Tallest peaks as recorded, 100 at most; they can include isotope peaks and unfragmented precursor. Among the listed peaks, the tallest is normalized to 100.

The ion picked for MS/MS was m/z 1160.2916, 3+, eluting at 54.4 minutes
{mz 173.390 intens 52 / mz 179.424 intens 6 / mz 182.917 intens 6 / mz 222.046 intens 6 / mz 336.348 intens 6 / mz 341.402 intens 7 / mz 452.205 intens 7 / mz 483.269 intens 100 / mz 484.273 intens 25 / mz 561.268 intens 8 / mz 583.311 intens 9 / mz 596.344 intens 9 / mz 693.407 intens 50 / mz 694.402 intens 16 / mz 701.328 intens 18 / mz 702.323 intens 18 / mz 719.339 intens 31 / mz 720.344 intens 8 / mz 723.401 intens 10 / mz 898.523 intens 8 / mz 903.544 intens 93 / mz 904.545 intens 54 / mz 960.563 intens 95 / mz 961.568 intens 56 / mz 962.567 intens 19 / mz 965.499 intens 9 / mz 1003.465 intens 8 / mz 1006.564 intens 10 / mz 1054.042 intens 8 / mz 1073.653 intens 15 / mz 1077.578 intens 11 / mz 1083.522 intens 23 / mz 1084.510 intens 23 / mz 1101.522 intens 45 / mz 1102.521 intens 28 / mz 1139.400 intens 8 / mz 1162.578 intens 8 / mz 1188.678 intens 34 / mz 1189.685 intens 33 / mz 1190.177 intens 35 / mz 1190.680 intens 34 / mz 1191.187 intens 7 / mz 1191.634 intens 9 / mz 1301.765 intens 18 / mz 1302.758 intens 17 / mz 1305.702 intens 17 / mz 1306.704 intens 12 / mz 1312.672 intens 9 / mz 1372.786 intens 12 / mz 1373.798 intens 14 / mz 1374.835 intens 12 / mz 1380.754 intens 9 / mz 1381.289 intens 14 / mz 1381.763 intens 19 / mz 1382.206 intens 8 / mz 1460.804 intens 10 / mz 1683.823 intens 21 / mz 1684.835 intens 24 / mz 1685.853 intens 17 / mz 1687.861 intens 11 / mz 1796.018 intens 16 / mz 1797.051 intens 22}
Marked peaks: 483.269 (y5); 596.344 (y6 +L); 693.407 (y7 +P); 903.544 (y9 +PL); 960.563 (y10 +G); 1073.653 (y11 +L); 1188.678 (y12 +N(deam)); 1301.765 (y13 +I); 1372.786 (y14 +A); 1796.018 (y18); 898.523 (y18++); 1380.754 (y28++); 561.268 (b5); 719.339 (b7 +GT); 1101.522 (b11); 1683.823 (b17); 701.328 (b7-H2O); 702.323 (b7-NH3); 1083.522 (b11-H2O); 1084.510 (b11-NH3); 583.311 (int(PLGSDI)); 484.273 (y5 iso1); 720.344 (b7 iso1); 904.545 (y9 iso1); 961.568 (y10 iso1); 962.567 (y10 iso2); 1102.521 (b11 iso1); 1189.685 (y12 iso1); 1190.680 (y12 iso2); 1302.758 (y13 iso1); 1373.798 (y14 iso1); 1684.835 (b17 iso1)
ID: GDFQIGTPEGVPLGSDIPVNLAIN(deam)LGPLPLPPGGR - 0.90
Modifications: deamidation on N24
Formula: C158H252N40O48
Mass error: +0.6 ppm
Share of listed intensity explained: 72%
From protein: Uncharacterized protein (FEAC_01460, A0A0D8FYK0)
Position in protein: 55-89
Neutral mass: 3477.853 Da
Residues the ladder does not order: G1-I5, G6-T7, P8-V11, P12-I17, P18-L21, P27-L28, P31-R35

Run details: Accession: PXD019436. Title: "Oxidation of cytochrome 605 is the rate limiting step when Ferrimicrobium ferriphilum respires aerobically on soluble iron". Material from Ferrimicrobium acidiphilum DSM 19497 was analysed. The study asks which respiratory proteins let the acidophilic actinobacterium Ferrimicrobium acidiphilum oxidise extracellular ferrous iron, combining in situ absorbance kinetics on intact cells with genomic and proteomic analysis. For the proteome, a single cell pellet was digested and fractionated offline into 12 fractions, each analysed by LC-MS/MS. Sample conditions: run type: fraction series; strain: DSM 19497; material: cells; fraction: basic reverse phase fraction 02. Proteins were cut into peptides with trypsin. Fragmentation by HCD; spectra measured on Orbitrap Fusion.